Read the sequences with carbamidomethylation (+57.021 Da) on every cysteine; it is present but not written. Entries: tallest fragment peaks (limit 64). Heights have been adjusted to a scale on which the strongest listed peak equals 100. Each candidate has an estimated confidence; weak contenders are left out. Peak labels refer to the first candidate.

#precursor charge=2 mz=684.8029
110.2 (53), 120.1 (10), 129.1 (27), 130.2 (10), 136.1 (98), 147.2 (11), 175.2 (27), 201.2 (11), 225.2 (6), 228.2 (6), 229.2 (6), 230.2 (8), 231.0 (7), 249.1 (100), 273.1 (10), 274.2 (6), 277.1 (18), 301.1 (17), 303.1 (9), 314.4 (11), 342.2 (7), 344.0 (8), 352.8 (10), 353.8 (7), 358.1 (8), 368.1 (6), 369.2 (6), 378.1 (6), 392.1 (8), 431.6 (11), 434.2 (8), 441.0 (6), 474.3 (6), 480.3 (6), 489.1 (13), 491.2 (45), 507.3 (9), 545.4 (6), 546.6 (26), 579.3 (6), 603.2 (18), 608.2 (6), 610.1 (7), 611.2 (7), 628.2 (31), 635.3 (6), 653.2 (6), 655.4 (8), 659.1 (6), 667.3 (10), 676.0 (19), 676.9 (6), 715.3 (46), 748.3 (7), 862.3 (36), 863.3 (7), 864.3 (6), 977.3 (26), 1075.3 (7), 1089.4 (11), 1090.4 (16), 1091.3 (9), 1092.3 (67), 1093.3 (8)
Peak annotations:
y1 +R: 175.2
y2 +Q: 303.1
y3 +M: 434.2
y4 +G: 491.2
y5 +H: 628.2
y6 +S: 715.3
y6(2+): 358.1
y7 +F: 862.3
y7(2+): 431.6
y8 +D: 977.3
y9 +D: 1092.3
y9(2+): 546.6
y10(2+) +I: 603.2
b2 +YI: 277.1
b3 +D: 392.1
b4 +D: 507.3
y5-NH3: 611.2
y9-NH3: 1075.3
b4-H2O: 489.1
a2: 249.1
p-H2O(2+): 676.0
Imm-H: 110.2
Imm-F: 120.1
y7 isotope: 863.3
y9 isotope: 1093.3
Putative IDs:
* YIDDFSHGMQR (99%)
Modified residues: none; Formula: C59H85N17O19S; Error: -1.2 ppm; Explained intensity: 60%; Cleavages seen: 10 of 10; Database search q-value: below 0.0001; Measured neutral mass: 1367.591 Da

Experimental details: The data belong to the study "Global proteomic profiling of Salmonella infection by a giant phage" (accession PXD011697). Biological source: Salmonella phage SPN3US. The sample: material: cells; medium: M9CA medium with glucose. enzyme=trypsin. Data acquired on Orbitrap Fusion Lumos. Low-resolution MS/MS; allow 0.5 m/z on fragment masses.